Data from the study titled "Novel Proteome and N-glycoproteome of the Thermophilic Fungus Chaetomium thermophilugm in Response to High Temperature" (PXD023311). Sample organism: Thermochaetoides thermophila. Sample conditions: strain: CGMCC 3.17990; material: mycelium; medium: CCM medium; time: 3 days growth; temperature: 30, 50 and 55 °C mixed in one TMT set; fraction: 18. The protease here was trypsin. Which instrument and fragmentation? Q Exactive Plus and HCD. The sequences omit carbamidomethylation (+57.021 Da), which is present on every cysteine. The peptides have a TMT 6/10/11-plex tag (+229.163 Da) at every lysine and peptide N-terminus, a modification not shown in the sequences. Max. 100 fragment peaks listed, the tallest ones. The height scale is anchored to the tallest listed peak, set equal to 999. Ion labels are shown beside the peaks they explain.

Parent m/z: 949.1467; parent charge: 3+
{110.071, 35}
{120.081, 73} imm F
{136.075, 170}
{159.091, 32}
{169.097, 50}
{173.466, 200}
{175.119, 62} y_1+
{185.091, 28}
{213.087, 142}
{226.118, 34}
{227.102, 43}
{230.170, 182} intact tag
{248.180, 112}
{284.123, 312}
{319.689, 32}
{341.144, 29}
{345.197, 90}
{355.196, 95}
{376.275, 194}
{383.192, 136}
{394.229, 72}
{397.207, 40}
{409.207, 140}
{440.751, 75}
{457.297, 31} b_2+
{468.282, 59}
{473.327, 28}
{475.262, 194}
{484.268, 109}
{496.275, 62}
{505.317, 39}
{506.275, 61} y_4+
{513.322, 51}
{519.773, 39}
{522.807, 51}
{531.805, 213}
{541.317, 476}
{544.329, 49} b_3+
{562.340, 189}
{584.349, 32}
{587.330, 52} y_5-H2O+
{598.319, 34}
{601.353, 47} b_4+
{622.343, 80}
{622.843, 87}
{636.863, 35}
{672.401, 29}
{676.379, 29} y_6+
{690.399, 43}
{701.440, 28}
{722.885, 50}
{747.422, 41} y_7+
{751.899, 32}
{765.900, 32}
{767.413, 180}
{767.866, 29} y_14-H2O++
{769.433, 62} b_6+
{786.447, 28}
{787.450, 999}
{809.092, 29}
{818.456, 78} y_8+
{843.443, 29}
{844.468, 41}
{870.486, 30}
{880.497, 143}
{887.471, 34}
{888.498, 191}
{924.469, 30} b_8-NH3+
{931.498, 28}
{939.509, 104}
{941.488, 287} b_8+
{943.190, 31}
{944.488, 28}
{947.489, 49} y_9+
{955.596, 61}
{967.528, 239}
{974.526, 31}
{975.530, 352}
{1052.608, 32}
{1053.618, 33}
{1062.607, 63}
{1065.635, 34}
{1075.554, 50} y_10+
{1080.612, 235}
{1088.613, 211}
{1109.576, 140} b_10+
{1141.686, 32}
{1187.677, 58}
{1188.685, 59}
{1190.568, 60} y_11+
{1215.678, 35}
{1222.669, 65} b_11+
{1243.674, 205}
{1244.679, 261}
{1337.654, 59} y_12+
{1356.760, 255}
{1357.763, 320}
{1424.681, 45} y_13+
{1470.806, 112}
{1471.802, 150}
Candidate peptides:
1. NLSGPAGDPAIAQSFDQEAAAVLMSR 0.90
Chemical formula: C119[13C]4H198N33[15N]O41S; Precursor mass error: -3.4 ppm; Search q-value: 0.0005; Order not fixed by the main ion series: N1-L2, P5-A6, G7-D8, P9-A10, A12-Q13, A21-V22, L23-S25